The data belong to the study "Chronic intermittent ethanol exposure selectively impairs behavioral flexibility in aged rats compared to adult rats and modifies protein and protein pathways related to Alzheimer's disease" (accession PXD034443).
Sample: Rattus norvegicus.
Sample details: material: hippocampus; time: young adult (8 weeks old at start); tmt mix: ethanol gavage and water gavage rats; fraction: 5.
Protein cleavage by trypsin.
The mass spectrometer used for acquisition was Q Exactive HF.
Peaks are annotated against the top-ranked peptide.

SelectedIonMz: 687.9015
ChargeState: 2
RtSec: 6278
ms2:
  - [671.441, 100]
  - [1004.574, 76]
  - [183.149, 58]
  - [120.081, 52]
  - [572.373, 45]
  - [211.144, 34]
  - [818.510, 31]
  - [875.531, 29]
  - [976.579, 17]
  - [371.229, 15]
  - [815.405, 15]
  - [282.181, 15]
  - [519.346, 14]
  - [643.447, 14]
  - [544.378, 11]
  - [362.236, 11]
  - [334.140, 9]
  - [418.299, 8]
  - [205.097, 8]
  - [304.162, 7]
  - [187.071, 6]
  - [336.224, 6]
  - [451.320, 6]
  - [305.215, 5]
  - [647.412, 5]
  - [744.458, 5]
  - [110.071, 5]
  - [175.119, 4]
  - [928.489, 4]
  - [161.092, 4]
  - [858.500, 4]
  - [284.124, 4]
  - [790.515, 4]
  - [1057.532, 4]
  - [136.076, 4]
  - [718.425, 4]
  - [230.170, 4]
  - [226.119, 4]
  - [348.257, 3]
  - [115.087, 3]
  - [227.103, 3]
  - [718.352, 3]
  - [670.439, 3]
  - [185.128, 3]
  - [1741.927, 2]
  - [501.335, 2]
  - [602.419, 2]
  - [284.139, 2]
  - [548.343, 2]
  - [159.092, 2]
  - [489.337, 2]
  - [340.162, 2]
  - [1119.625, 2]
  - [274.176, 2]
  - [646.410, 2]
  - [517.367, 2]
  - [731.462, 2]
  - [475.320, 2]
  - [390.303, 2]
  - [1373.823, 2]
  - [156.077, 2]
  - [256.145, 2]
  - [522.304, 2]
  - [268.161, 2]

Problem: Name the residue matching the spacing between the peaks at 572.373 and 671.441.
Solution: gap=99.068; residue=valine (V); residue mass=99.068

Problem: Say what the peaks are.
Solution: 161.09 is y2+, 274.18 is y3+, 371.23 is y4+, 362.24 is b1+, 572.37 is b3+, 671.44 is b4+, 818.51 is b5+, 875.53 is b6+, 1004.57 is b7+, 544.38 is a3+, 643.45 is a4+, 790.52 is a5+, 976.58 is a7+, 183.15 is PL-CO internal, 185.13 is IA internal, 187.07 is GE internal, 205.10 is FG internal, 211.14 is PL internal, 227.10 is EP internal, 282.18 is PIA internal, 284.12 is GEP internal, 334.14 is FGE internal, 120.08 is immonium F, 305.22 is intact tag

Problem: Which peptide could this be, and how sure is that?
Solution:
1. [TMTpro]-GPLVFGEPIAA	very strong, 99%

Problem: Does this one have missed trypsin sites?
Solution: Count: 0.

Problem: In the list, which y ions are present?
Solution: y2, y3 and y4.

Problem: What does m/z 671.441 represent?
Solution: At m/z 671.441: b4+, corresponding to the first 4 residues (GPLV), charge 1+.

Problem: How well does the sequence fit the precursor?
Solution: Expected m/z 687.9012; deviation +0.4 ppm.